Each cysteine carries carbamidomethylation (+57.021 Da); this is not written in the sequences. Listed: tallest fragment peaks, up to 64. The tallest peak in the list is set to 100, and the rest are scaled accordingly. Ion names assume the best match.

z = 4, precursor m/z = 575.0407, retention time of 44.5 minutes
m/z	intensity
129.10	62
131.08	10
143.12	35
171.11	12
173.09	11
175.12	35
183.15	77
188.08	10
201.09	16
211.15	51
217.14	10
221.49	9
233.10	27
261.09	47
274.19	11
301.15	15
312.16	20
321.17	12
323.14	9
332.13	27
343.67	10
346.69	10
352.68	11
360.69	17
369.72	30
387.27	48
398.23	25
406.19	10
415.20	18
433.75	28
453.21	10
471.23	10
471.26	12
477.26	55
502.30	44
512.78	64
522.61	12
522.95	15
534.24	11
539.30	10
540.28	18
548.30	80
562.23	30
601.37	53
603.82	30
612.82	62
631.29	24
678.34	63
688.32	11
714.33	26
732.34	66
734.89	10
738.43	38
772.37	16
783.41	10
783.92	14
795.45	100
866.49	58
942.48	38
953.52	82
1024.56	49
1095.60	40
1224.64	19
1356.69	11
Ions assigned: 175.12 -> y1; 274.19 -> y2; 387.27 -> y3; 502.30 -> y4; 601.37 -> y5; 738.43 -> y6; 369.72 -> y6²⁺; 795.45 -> y7; 398.23 -> y7²⁺; 866.49 -> y8; 433.75 -> y8²⁺; 953.52 -> y9; 477.26 -> y9²⁺; 1024.56 -> y10; 512.78 -> y10²⁺; 1095.60 -> y11; 548.30 -> y11²⁺; 1224.64 -> y12; 612.82 -> y12²⁺; 678.34 -> y13²⁺; 734.89 -> y14²⁺; 783.41 -> y15²⁺; 522.61 -> y15³⁺; 171.11 -> b2; 471.26 -> b5; 631.29 -> b6; 732.34 -> b7; 415.20 -> b8²⁺; 942.48 -> b9; 539.30 -> y11-H2O²⁺; 603.82 -> y12-H2O²⁺; 714.33 -> b7-H2O; 406.19 -> b8-H2O²⁺; 143.12 -> a2; 173.09 -> internal EA-CO; 183.15 -> internal PL-CO; 201.09 -> internal EA; 211.15 -> internal PL; 233.10 -> internal ME-CO; 261.09 -> internal ME; 301.15 -> internal KGD; 332.13 -> internal MEA; 471.23 -> internal PLME; 522.95 -> y15³⁺ isotope; 783.92 -> y15²⁺ isotope
Sequences that fit: {"GIKGDCTPLMEAASAGHVDIVR": "99%"}
PTMs: only the fixed ones; Calculated mass: 2296.1304 Da; Precursor error: +1.4 ppm; Explained intensity: 84%; Protein: Ankyrin repeat domain-containing protein 17 isoform X1 (LOC113496677, A0A7E5VUF2); Residues the ladder does not order: G1-I2, K3-D5

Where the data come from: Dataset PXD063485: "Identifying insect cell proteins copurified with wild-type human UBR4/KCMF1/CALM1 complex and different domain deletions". Source organism: Trichoplusia ni. Sample details: strain: High Five cells; material: purified recombinant human UBR4/KCMF1/CALM1 complex with copurified insect proteins; extract: HisTrap affinity and size-exclusion purification. Digestion: trypsin. Precursors were fragmented using HCD; instrument: Orbitrap Exploris 480.